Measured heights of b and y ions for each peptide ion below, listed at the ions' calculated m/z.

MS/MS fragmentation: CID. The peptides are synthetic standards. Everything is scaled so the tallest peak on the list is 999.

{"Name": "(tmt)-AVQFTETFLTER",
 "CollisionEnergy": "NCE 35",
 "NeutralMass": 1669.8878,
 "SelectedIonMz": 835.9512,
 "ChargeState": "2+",
 "msms": [[301.207,699,"b1"],[304.162,40,"y2"],[383.708,10,"y6^2"],[400.276,739,"b2"],[405.209,90,"y3"],[448.230,120,"y7^2"],[518.293,120,"y4"],[528.334,919,"b3"],[572.288,20,"y9^2"],[636.317,40,"y10^2"],[665.362,180,"y5"],[675.403,579,"b4"],[685.851,30,"y11^2"],[766.409,929,"y6"],[776.450,370,"b5"],[895.452,240,"y7"],[905.493,769,"b6"],[996.500,729,"y8"],[1006.541,480,"b7"],[1143.568,999,"y9"],[1153.609,370,"b8"],[1266.693,450,"b9"],[1271.627,939,"y10"],[1367.741,130,"b10"],[1370.695,869,"y11"],[1496.783,270,"b11"]]}

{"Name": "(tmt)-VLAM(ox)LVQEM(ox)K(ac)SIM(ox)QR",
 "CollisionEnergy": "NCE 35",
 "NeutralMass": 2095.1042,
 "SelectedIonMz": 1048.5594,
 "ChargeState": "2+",
 "msms": [[329.239,110,"b1"],[442.323,400,"b2"],[450.213,589,"y3"],[513.360,90,"b3"],[563.297,300,"y4"],[650.329,250,"y5"],[660.395,480,"b4"],[773.479,460,"b5"],[820.435,280,"y6"],[872.548,999,"b6"],[967.470,160,"y7"],[1000.606,490,"b7"],[1096.513,579,"y8"],[1129.649,320,"b8"],[1224.571,310,"y9"],[1323.640,140,"y10"],[1436.724,220,"y11"],[1446.790,500,"b10"],[1583.759,220,"y12"],[1646.906,140,"b12"],[1767.880,589,"y14"],[1793.941,230,"b13"]]}

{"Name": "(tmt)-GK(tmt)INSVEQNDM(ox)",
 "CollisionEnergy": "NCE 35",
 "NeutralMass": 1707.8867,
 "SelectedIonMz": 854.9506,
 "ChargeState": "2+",
 "msms": [[479.808,30,"b5^2"],[523.182,10,"y4"],[529.342,40,"b6^2"],[593.863,90,"b7^2"],[644.450,40,"b2"],[652.224,10,"y5"],[657.893,140,"b8^2"],[714.914,150,"b9^2"],[751.293,20,"y6"],[757.534,40,"b3"],[772.428,999,"b10^2"],[838.325,70,"y7"],[871.577,40,"b4"],[958.609,20,"b5"],[1057.677,70,"b6"],[1186.720,80,"b7"],[1314.778,30,"b8"]]}

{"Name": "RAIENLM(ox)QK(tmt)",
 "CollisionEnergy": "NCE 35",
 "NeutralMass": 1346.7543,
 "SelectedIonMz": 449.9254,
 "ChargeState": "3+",
 "msms": [[252.671,120,"y2^2"],[292.661,20,"b5^2"],[326.189,470,"y3^2"],[341.230,40,"b3"],[349.203,160,"b6^2"],[376.276,380,"y1"],[382.731,180,"y4^2"],[422.721,999,"b7^2"],[439.752,60,"y5^2"],[470.272,30,"b4"],[486.750,220,"b8^2"],[504.334,719,"y2"],[560.815,20,"y7^2"],[584.315,170,"b5"],[596.334,30,"y8^2"],[651.370,70,"y3"],[697.399,320,"b6"],[844.435,40,"b7"]]}

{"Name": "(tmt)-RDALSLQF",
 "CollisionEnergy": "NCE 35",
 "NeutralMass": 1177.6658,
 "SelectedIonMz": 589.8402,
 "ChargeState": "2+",
 "msms": [[294.145,55,"y2"],[343.213,472,"b4^2"],[386.271,139,"b1"],[443.271,166,"b6^2"],[494.261,278,"y4"],[501.298,222,"b2"],[507.301,999,"b7^2"],[572.335,389,"b3"],[678.382,28,"y6"],[685.419,55,"b4"],[772.451,55,"b5"],[885.536,222,"b6"],[1013.594,55,"b7"]]}

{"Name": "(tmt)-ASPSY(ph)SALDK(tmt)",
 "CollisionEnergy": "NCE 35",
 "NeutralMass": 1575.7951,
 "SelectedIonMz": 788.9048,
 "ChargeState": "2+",
 "msms": [[301.207,230,"b1"],[376.276,979,"y1"],[388.239,480,"b2"],[485.292,30,"b3"],[491.303,180,"y2"],[572.324,40,"b4"],[595.289,60,"y8^2"],[604.387,110,"y3"],[638.805,40,"y9^2"],[675.424,70,"y4"],[762.456,100,"y5"],[815.354,30,"b5"],[902.386,30,"b6"],[973.423,80,"b7"],[1005.486,50,"y6"],[1086.507,180,"b8"],[1092.518,130,"y7"],[1189.570,759,"y8"],[1201.534,999,"b9"],[1276.602,290,"y9"]]}

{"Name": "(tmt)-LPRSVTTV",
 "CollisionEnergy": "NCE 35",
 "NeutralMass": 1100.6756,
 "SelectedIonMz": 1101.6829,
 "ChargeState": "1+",
 "msms": [[343.254,350,"b1"],[440.307,20,"b2"],[506.282,60,"y5"],[596.408,360,"b3"],[662.383,30,"y6"],[683.440,150,"b4"],[759.436,999,"y7"],[782.509,140,"b5"],[883.556,170,"b6"],[984.604,519,"b7"]]}

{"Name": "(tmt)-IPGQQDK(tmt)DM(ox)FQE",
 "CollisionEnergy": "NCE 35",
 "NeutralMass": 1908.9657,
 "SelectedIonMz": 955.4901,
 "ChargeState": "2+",
 "msms": [[343.254,437,"b1"],[613.369,125,"b7^2"],[670.882,999,"b8^2"],[744.400,62,"b9^2"],[753.446,187,"b5"],[784.367,812,"y11^2"],[817.934,187,"b10^2"],[868.473,500,"b6"],[881.964,375,"b11^2"],[1042.508,312,"y6"],[1340.757,62,"b8"],[1567.726,500,"y11"]]}

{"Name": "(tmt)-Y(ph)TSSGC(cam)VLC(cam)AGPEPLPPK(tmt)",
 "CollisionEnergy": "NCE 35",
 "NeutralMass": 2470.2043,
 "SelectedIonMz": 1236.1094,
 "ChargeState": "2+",
 "msms": [[376.276,420,"y1"],[473.328,170,"y2"],[567.840,20,"y9^2"],[570.381,999,"y3"],[574.248,30,"b2"],[647.855,10,"y10^2"],[661.280,10,"b3"],[683.465,20,"y4"],[704.397,20,"y11^2"],[748.312,30,"b4"],[753.931,40,"y12^2"],[780.518,849,"y5"],[805.333,30,"b5"],[833.947,30,"y13^2"],[862.457,40,"y14^2"],[905.973,60,"y15^2"],[909.561,30,"y6"],[949.489,30,"y16^2"],[965.364,70,"b6"],[1000.013,40,"y17^2"],[1006.613,260,"y7"],[1063.635,430,"y8"],[1064.432,390,"b7"],[1134.672,340,"y9"],[1177.516,829,"b8"],[1294.703,230,"y10"],[1337.547,170,"b9"],[1407.787,180,"y11"],[1408.584,410,"b10"],[1465.605,210,"b11"],[1506.855,30,"y12"],[1562.658,40,"b12"],[1666.886,40,"y13"],[1691.701,330,"b13"],[1723.907,40,"y14"],[1788.754,30,"b14"],[1810.939,40,"y15"],[1897.971,10,"y16"],[1901.838,789,"b15"],[1999.019,30,"y17"]]}

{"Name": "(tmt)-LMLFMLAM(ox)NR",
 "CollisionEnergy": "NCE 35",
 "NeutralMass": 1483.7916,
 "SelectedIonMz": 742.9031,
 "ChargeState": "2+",
 "msms": [[289.162,57,"y2"],[310.663,11,"y5^2"],[343.254,919,"b1"],[376.183,409,"y6^2"],[436.197,57,"y3"],[449.717,23,"y7^2"],[474.295,590,"b2"],[506.259,57,"y8^2"],[507.234,170,"y4"],[571.780,45,"y9^2"],[587.379,568,"b3"],[620.318,148,"y5"],[751.359,148,"y6"],[865.488,534,"b5"],[898.427,522,"y7"],[978.572,568,"b6"],[1011.511,363,"y8"],[1049.609,431,"b7"],[1142.552,999,"y9"],[1196.644,91,"b8"],[1310.687,102,"b9"]]}